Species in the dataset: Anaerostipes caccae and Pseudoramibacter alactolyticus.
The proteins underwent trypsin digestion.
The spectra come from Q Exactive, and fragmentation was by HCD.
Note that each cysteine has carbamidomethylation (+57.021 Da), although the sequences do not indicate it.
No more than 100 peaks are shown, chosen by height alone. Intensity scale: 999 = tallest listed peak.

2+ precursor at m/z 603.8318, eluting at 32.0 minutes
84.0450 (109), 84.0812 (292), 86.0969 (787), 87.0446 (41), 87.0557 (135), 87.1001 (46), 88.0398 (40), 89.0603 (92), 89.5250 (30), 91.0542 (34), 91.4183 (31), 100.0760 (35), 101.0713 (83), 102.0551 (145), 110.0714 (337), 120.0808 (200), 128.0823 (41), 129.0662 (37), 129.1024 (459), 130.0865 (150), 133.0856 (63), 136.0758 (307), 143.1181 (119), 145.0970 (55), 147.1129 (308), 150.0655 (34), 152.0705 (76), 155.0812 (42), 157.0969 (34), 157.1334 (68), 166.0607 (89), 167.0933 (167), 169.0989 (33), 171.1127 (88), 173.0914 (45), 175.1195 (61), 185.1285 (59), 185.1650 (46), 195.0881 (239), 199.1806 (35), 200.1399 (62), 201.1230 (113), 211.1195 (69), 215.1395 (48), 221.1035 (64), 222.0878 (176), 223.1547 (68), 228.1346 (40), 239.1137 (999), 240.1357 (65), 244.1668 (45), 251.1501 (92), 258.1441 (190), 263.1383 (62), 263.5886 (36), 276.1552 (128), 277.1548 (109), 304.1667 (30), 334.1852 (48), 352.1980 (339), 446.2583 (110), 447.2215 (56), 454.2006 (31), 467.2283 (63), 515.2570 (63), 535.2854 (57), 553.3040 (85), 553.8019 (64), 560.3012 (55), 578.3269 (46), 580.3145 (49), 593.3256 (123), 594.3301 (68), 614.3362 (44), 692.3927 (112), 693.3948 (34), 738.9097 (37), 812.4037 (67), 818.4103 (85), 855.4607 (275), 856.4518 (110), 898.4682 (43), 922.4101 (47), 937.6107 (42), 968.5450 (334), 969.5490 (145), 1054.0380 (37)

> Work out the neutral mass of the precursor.
With 1.00728 as the proton mass, (m/z − 1.00728) × 2 = 1205.649 Da.

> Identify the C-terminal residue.
Lysine [K].

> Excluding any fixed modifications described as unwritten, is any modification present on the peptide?
None.

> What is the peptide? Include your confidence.
THLYVFGIEK
Assignment confidence: confident

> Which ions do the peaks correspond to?
84.05 -> imm. E-H2O | 84.08 -> imm. K-NH3 | 86.10 -> imm. L/I | 87.10 -> imm. L/I M+1 | 102.06 -> imm. E | 110.07 -> imm. H | 120.08 -> imm. F | 129.10 -> y1-H2O | 130.09 -> y1-NH3 | 136.08 -> imm. Y | 143.12 -> internal GI-CO | 147.11 -> y1 | 171.11 -> internal GI | 211.12 -> a2 | 221.10 -> b2-H2O | 223.15 -> internal HL-CO | 239.11 -> b2 | 251.15 -> internal HL | 258.14 -> y2-H2O | 263.14 -> internal YV | 276.16 -> y2 | 277.15 -> internal LY | 304.17 -> internal VFG | 334.19 -> b3-H2O | 352.20 -> b3 | 446.26 -> y4 | 447.22 -> internal FGIE | 467.23 -> internal YVFG | 515.26 -> b4 | 553.30 -> y9 2+ | 553.80 -> y9 2+ M+1 | 593.33 -> y5 | 594.33 -> y5 M+1 | 614.34 -> b5 | 692.39 -> y6 | 693.39 -> y6 M+1 | 818.41 -> b7 | 855.46 -> y7 | 968.55 -> y8 | 969.55 -> y8 M+1

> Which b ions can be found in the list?
b2, b3, b4, b5 and b7.